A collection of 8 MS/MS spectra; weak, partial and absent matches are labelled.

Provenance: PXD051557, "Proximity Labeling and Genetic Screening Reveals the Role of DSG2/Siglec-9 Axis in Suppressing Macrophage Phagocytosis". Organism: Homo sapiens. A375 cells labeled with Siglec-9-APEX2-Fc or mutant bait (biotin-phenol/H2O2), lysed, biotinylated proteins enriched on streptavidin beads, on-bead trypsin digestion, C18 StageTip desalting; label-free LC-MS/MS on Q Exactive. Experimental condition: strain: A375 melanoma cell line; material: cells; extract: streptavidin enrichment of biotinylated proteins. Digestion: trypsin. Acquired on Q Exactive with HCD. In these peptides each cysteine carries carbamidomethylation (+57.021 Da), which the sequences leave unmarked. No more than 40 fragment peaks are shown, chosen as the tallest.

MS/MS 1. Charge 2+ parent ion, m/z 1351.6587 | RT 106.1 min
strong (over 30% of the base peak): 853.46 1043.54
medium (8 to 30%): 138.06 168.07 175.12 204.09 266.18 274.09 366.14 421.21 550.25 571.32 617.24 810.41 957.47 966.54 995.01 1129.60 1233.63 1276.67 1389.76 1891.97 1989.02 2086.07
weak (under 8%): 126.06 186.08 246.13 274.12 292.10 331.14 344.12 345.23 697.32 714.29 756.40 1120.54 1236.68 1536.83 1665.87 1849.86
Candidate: CLGN[Deamidated]GNPPPEEFLFYLPGQPEGIR (moderate, 75%) or CLGNGN[Deamidated]PPPEEFLFYLPGQPEGIR (very low, 20%)
Too few site-determining ions to place the modification firmly.
Source protein: CD166 antigen (ALCAM, Q13740)
Explained peaks for the first candidate: 175.12: y1, 246.13: a2, 274.12: b2, 331.14: b3, 344.12: GN[Deamidated]GN internal, 345.23: y3, 421.21: PPPE internal, 550.25: PPPEE internal, 571.32: y5, 617.24: b6, 697.32: PPPEEF internal, 714.29: b7, 756.40: y7, 853.46: y8, 966.54: y9, 995.01: y17++, 1043.54: y18++, 1129.60: y10, 1276.67: y11, 1389.76: y12, 1536.83: y13, 1665.87: y14, 1849.86: b16, 1891.97: y16, 1989.02: y17, 2086.07: y18

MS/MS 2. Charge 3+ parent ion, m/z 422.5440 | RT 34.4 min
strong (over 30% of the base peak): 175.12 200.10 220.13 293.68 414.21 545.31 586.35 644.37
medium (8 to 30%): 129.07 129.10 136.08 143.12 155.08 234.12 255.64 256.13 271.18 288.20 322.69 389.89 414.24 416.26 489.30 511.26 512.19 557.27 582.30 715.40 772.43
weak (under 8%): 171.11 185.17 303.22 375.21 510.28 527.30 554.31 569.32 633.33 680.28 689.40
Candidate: SRTS[Phospho]PAPWKR (moderate, 65%) or S[Phospho]RTSPAPWKR (very low, 25%) or SRT[Phospho]SPAPWKR (very low, 10%)
Too few site-determining ions to place the modification firmly.
Source protein: Serine/arginine repetitive matrix protein 2 (SRRM2, Q9UQ35)
Explained peaks for the first candidate: 175.12: y1, 256.13: b5-H3PO4++, 293.68: y4++, 303.22: y2, 389.89: prec-H3PO4+++, 414.21: b4-H3PO4, 489.30: y3, 511.26: b5-H3PO4, 512.19: b4, 569.32: y4-NH3, 582.30: b6-H3PO4, 586.35: y4, 680.28: b6

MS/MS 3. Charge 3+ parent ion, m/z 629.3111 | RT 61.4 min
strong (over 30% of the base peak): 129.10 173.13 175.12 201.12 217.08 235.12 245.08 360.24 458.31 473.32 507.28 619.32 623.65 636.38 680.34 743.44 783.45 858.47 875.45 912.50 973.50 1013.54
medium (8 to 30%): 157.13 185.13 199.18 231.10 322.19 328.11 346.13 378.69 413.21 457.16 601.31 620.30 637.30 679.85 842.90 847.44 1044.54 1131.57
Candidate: SLLEQENHSPLTGSNMK with an M+1 precursor (low, 60%)
Explained peaks: 129.10: y1-H2O, 173.13: a2, 201.12: b2, 637.30: y6, 842.90: y15++, 847.44: y8

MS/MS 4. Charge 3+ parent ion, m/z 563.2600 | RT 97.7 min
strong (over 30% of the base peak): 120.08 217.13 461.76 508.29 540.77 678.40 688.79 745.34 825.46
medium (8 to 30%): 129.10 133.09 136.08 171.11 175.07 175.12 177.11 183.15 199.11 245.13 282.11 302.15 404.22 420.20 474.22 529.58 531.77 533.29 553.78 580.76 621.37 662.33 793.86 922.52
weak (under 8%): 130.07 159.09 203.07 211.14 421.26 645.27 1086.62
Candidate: TPLSEAEFEEIMNR plus a sodium ion in place of a proton (+21.982 Da), site not determined (high, 90%)
Source protein: Cleavage and polyadenylation specificity factor subunit 6 (CPSF6, Q16630)
Explained peaks: 120.08: Imm-F, 171.11: a2, 175.12: y1, 199.11: b2, 420.20: y3, 529.58: y13+++, 533.29: y4, 580.76: y9++, 645.27: y10++, 662.33: y5, 688.79: y11++, 745.34: y12++, 793.86: y13++

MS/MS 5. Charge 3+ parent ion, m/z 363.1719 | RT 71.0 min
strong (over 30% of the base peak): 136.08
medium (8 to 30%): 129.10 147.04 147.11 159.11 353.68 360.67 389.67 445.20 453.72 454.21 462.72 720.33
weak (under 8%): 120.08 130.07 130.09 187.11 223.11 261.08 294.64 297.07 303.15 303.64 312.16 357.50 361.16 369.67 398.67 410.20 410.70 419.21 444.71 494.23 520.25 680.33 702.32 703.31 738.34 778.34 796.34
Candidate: YSVDIPLDK, carrying a calcium ion in place of two protons (+37.947 Da) at an undetermined site (high, 90%)
Source protein: Large ribosomal subunit protein eL27 (RPL27, P61353)
Explained peaks: 129.10: y1-H2O, 130.09: y1-NH3, 136.08: Imm-Y, 147.11: y1, 159.11: SV-CO internal, 187.11: SV internal, 223.11: a2, 303.15: y5-H2O++, 303.64: y5-NH3++, 312.16: y5++, 357.50: prec-NH3+++, 360.67: y6-H2O++, 361.16: y6-NH3++, 369.67: y6++, 410.20: y7-H2O++, 419.21: y7++, 453.72: y8-H2O++, 454.21: y8-NH3++, 462.72: y8++, 720.33: y6-H2O, 738.34: y6

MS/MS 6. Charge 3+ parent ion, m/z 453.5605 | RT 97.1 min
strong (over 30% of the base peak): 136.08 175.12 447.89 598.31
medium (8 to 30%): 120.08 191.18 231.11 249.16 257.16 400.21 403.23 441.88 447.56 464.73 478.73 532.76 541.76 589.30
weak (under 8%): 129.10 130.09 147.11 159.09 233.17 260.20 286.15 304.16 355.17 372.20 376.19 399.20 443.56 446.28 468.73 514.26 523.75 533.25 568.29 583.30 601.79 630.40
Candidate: YLQSLLAEVER and a calcium ion in place of two protons (+37.947 Da), position not fixed by the fragments (high, 90%)
Source protein: Luc7-like protein 3 (LUC7L3, O95232)
Explained peaks: 136.08: Imm-Y, 175.12: y1, 249.16: a2, 286.15: y2-H2O, 304.16: y2, 399.20: y10+++, 403.23: y3, 447.56: prec-H2O+++, 447.89: prec-NH3+++, 468.73: y8-H2O++, 532.76: y9-H2O++, 533.25: y9-NH3++, 541.76: y9++, 589.30: y10-H2O++, 598.31: y10++

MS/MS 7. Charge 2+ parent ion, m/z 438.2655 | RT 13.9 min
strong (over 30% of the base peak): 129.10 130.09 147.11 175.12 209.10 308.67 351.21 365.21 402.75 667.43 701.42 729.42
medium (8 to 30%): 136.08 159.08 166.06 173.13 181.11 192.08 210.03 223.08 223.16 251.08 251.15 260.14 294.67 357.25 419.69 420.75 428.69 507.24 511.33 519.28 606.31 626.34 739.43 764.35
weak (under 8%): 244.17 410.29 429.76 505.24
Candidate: AHRPGPLK (very high, 99%)
Cleavages seen: 6 of 7 | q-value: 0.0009 | Source protein: Pre-rRNA-processing protein TSR1 homolog (TSR1, Q2NL82)
Explained peaks: 129.10: y1-H2O, 130.09: y1-NH3, 147.11: y1, 181.11: a2, 209.10: b2, 260.14: b5++, 308.67: b6++, 357.25: y3, 365.21: b3, 402.75: y7++, 429.76: prec-NH3++, 511.33: y5, 519.28: b5, 667.43: y6, 701.42: a7, 729.42: b7

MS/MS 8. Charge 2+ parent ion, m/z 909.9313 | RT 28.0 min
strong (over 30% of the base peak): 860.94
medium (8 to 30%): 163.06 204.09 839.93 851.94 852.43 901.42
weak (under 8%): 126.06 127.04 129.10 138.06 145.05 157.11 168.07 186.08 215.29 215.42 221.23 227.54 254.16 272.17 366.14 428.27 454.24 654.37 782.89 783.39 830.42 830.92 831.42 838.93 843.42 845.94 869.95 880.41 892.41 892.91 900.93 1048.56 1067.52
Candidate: RPAEATSSPTS[Phospho]PERPR (low, 50%) or RPAEATSS[Phospho]PTSPERPR (very low, 25%) or RPAEATS[Phospho]SPTSPERPR (very low, 5%) or RPAEATSSPT[Phospho]SPERPR (very low, 5%)
Too few site-determining ions to place the modification firmly.
Source protein: Multiple myeloma tumor-associated protein 2 (MMTAG2, Q9BU76)
Explained peaks for the first candidate: 157.11: y1-H2O, 254.16: b2, 272.17: y2, 428.27: y3, 454.24: b4, 654.37: y5, 782.89: y15-H3PO4++, 783.39: y15-H3PO4++ isotope, 860.94: prec-H3PO4++, 900.93: prec-H2O++, 901.42: prec-NH3++, 1067.52: b11-H3PO4